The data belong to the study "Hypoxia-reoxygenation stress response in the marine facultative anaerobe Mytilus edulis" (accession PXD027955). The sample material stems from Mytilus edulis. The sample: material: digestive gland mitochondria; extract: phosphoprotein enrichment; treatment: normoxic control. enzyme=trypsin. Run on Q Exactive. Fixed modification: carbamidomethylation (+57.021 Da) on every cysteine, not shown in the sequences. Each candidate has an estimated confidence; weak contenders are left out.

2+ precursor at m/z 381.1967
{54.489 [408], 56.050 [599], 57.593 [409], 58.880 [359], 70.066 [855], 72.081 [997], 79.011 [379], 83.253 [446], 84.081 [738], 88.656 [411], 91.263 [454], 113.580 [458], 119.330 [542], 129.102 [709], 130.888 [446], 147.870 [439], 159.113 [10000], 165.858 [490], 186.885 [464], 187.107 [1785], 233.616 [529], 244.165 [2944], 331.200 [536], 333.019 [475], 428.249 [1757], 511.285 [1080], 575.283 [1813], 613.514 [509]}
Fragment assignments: 244.165 y2 | 331.200 y3 | 575.283 y5 | 187.107 b2 | 129.102 y1-H2O | 511.285 y5-CH4SO | 159.113 a2 | 70.066 imm(P) | 72.081 imm(V) | 84.081 imm(K-NH3)
Plausible peptides:
#1 SVPM(+15.99)SPK, 0.95
Modifications: oxidation on M4 | Chemical formula: C32H56N8O11S | Calculated monoisotopic mass: 760.3789 Da | Error: -0.1 ppm | Matched intensity: 69% | Bonds covered: 3 of 6 | Protein match: C2H2-type domain-containing protein (MEDL_13442, A0A8S3QPY8) | Position in protein: 152-158 | Observed mass: 760.379 Da